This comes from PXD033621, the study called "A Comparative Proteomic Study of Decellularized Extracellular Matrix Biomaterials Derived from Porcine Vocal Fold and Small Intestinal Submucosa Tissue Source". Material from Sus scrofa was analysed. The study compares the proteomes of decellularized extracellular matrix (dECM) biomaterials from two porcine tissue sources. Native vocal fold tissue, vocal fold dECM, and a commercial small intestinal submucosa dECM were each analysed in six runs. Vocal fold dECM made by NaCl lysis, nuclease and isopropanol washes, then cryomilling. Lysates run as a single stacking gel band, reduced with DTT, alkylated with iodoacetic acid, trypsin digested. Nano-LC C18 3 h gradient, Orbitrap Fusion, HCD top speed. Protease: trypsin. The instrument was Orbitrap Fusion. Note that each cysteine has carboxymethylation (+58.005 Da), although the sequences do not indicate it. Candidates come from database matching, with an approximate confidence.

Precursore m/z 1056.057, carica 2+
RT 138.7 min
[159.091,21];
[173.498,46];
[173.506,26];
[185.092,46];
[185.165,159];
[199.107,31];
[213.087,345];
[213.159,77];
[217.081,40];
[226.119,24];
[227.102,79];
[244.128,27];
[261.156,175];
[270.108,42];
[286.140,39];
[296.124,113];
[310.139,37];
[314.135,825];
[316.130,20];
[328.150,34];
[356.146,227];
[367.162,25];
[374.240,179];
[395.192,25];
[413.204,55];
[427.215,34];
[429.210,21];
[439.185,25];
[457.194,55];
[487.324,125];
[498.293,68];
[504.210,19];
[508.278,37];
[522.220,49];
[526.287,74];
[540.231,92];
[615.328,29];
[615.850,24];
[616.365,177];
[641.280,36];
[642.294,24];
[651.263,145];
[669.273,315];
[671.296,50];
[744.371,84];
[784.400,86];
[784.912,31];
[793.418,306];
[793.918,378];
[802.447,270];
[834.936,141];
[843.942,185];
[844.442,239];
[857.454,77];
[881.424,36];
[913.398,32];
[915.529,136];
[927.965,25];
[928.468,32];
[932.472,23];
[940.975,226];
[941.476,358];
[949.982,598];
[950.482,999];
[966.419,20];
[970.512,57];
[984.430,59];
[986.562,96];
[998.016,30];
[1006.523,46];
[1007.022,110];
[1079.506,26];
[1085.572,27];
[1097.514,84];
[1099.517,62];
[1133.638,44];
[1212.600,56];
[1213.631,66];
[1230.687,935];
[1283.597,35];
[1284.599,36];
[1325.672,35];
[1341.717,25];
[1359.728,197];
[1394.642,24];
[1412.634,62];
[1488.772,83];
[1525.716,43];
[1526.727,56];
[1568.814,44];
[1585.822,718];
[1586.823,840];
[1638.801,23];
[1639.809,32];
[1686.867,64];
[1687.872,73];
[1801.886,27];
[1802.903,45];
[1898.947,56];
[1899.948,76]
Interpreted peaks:
261.156 → y2
374.240 → y3
487.324 → y4
616.365 → y5
802.447 → y6
915.529 → y7
986.562 → y8
1133.638 → y9
1230.687 → y10
615.850 → y10²⁺
1359.728 → y11
1488.772 → y12
1585.822 → y13
793.418 → y13²⁺
1686.867 → y14
843.942 → y14²⁺
1801.886 → y15
1898.947 → y16
949.982 → y16²⁺
1006.523 → y17²⁺
213.159 → b2
526.287 → b5
881.424 → b8
244.128 → y2-NH3
1341.717 → y11-H2O
1568.814 → y13-NH3
784.912 → y13-NH3²⁺
834.936 → y14-H2O²⁺
940.975 → y16-H2O²⁺
941.476 → y16-NH3²⁺
998.016 → y17-NH3²⁺
508.278 → b5-H2O
185.165 → a2
498.293 → a5
185.092 → internal PD-CO
199.107 → internal TP
213.087 → internal PD
217.081 → internal DT
227.102 → internal PE
296.124 → internal PDT-H2O
310.139 → internal TPE-H2O
314.135 → internal PDT
316.130 → internal WE
328.150 → internal TPE
356.146 → internal PEE
427.215 → internal LPDT
429.210 → internal LWE
457.194 → internal TPEE
540.231 → internal PDTPE
615.328 → internal PFALW
669.273 → internal PDTPEE
744.371 → internal PFALWE
159.091 → immonium W
793.918 → y13²⁺ iso1
844.442 → y14²⁺ iso1
950.482 → y16²⁺ iso1
1586.823 → y13 iso1
1687.872 → y14 iso1
1802.903 → y15 iso1
1899.948 → y16 iso1
Putative IDs:
1. VLPDTPEEPFALWEILNK, very strong, 99%
Backbone bonds with an ion: 16 of 17; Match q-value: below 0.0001; Measured neutral mass: 2110.099 Da; Stretches of unproven order: N17-K18